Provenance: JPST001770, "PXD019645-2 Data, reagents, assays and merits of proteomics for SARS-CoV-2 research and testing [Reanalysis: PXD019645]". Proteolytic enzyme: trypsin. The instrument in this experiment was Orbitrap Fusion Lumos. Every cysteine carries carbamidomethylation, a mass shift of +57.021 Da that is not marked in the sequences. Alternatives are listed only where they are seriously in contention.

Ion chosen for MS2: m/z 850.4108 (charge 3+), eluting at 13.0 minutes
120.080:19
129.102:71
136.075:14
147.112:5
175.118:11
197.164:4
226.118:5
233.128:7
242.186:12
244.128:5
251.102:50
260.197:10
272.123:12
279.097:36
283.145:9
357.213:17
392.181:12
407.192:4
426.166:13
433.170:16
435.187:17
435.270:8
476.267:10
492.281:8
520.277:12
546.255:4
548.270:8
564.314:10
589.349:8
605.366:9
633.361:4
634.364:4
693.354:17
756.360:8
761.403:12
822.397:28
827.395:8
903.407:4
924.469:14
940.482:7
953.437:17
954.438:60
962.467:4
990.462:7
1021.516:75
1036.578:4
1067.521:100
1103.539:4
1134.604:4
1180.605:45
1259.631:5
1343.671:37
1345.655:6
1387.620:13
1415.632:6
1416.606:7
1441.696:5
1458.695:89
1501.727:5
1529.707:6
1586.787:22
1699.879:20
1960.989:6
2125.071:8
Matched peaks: 147.11: y1 | 260.20: y2 | 476.27: y4 | 589.35: y5 | 761.40: y7 | 924.47: y8 | 1021.52: y9 | 1134.60: y10 | 1960.99: y18 | 279.10: b2 | 426.17: b3 | 903.41: b7 | 1415.63: b12 | 129.10: y1-H2O | 242.19: y2-H2O | 251.10: a2 | 1387.62: a12 | 433.17: int PYGD | 546.26: int PYGDI | 120.08: immonium F | 136.08: immonium Y
Plausible peptides:
1. DYFYASRPESQALPYGDISELK: very strong, 99%
Calculated monoisotopic mass: 2548.2122 Da
Backbone bonds with an ion: 12 of 21
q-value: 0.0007
Neutral mass: 2548.211 Da
Order not shown by the fragments: D1-Y2, A5-R7, P8-A12, G16-D17, S19-E20